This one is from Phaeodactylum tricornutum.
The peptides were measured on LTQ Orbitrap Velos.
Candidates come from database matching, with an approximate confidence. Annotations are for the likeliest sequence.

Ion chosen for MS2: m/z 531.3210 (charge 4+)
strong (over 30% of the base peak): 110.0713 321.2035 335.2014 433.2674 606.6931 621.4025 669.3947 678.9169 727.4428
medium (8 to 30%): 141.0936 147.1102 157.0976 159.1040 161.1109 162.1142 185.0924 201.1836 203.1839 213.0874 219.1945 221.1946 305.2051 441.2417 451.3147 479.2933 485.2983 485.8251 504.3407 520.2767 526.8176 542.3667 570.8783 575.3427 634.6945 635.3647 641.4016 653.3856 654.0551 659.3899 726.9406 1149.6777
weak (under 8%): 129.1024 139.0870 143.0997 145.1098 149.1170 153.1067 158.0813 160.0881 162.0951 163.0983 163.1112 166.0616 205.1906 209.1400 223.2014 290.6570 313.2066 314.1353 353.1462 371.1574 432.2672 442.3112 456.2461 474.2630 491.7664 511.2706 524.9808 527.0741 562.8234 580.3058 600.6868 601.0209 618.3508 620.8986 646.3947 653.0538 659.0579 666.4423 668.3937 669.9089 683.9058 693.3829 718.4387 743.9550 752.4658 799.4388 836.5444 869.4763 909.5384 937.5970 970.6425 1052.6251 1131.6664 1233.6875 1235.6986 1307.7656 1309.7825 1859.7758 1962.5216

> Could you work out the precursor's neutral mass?
2121.255 Da, from (m/z − 1.00728) × 4.

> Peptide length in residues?
Residues: 11.

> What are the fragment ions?
451.3147 is y1+ +K[iTRAQ8plex], 442.3112 is y2++ +K[iTRAQ8plex], 970.6425 is y3+ +S, 485.8251 is y3++, 542.3667 is y4++ +I, 570.8783 is y5++ +G, 621.4025 is y6++ +T, 678.9169 is y7++ +D, 727.4428 is y8++ +P, 485.2983 is y8+++, 433.2674 is b1+ +[iTRAQ8plex]-Q, 669.3947 is b3+ +VH, 335.2014 is b3++, 441.2417 is b5++ +PD, 491.7664 is b6++ +T, 520.2767 is b7++ +G, 669.9089 is y7-H2O++, 718.4387 is y8-H2O++, 511.2706 is b7-H2O++, 504.3407 is a2+, 641.4016 is a3+, 526.8176 is precursor-H2O++++, 527.0741 is precursor-NH3++++, 185.0924 is internal PD-CO, 213.0874 is internal PD, 314.1353 is internal PDT, 371.1574 is internal PDTG, 110.0713 is H immonium

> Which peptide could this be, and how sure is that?
[iTRAQ8plex]-QVHPDTGISK[iTRAQ8plex]K[iTRAQ8plex]
Probability: 99%
Other possibilities: none in contention

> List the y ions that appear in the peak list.
y1, y2, y3, y4, y5, y6, y7 and y8.